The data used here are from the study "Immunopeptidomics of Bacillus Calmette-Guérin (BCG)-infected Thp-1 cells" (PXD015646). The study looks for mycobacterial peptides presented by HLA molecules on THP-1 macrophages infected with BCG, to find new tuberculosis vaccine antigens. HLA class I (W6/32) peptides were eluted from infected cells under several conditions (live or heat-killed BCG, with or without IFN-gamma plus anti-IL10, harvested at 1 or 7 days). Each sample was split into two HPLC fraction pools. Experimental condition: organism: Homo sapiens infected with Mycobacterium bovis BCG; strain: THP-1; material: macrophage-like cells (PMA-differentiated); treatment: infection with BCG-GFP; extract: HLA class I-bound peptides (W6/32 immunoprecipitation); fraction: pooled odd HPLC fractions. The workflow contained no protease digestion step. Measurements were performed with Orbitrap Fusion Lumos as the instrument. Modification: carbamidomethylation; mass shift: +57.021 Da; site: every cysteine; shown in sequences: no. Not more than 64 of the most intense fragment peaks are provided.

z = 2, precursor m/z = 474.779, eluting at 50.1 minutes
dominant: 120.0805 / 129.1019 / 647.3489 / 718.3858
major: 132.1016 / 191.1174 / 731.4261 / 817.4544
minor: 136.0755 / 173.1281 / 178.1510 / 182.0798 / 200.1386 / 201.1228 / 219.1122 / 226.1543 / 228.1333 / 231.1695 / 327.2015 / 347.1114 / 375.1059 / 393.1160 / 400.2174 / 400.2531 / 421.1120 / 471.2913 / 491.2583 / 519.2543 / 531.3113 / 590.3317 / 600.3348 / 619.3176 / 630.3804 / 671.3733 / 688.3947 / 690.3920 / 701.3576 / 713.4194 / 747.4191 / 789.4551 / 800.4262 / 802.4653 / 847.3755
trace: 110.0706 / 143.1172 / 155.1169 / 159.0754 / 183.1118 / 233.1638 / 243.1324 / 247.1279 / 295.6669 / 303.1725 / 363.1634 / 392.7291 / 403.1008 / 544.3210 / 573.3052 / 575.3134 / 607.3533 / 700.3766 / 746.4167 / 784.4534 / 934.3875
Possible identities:
#1 KAYQVGAVL - near certain, 99%
PTMs: none
Intensity explained: 49%
Backbone bonds with an ion: 6 of 8
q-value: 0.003
From protein: Serine/threonine-protein kinase pim-3 (PIM3, Q86V86)
Fragment annotation: 132.1016 is y_1 +L, 231.1695 is y_2 +V, 200.1386 is b_2 +KA, 491.2583 is b_4 +YQ, 590.3317 is b_5 +V, 295.6669 is b_5++, 647.3489 is b_6 +G, 718.3858 is b_7 +A, 817.4544 is b_8 +V, 183.1118 is b_2-NH3, 573.3052 is b_5-NH3, 700.3766 is b_7-H2O, 701.3576 is b_7-NH3, 800.4262 is b_8-NH3, 690.3920 is a_7, 789.4551 is a_8, 228.1333 is internal QV, 327.2015 is internal VGAV, 363.1634 is internal AYQ, 136.0755 is imm(Y)